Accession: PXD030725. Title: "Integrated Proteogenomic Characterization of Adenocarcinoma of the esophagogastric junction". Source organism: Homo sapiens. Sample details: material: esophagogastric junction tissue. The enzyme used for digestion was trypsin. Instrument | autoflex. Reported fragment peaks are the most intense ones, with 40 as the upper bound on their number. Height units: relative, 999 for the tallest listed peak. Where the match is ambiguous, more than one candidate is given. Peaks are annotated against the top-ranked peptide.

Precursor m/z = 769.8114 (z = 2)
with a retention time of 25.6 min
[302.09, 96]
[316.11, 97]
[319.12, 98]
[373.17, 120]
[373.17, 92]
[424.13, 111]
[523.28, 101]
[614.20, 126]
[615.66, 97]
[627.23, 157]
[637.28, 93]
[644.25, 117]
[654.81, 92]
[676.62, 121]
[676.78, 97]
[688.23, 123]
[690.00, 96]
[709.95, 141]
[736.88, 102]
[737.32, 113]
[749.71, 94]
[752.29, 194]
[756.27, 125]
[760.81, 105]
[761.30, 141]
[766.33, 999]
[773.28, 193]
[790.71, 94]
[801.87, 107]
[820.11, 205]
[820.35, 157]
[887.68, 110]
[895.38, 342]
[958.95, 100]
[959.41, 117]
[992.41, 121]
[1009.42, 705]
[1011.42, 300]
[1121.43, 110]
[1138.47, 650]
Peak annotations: 637.28 y5+, 766.33 y6+, 895.38 y7+, 1009.42 y8+, 1138.47 y9+, 676.78 y11++, 644.25 b6+, 773.28 b7+, 992.41 y8-NH3+, 1121.43 y9-NH3+, 627.23 b6-NH3+, 756.27 b7-NH3+, 760.81 parent-H2O++, 761.30 parent-NH3++
Top hit: GEDVENEEDEFAR
Match probability: 99%
PTMs: none
Elemental formula: C62H91N17O29
Calculated monoisotopic mass: 1537.6169 Da
Precursor error: -5.6 ppm
Explained intensity: 55%
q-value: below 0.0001
Observed mass: 1537.608 Da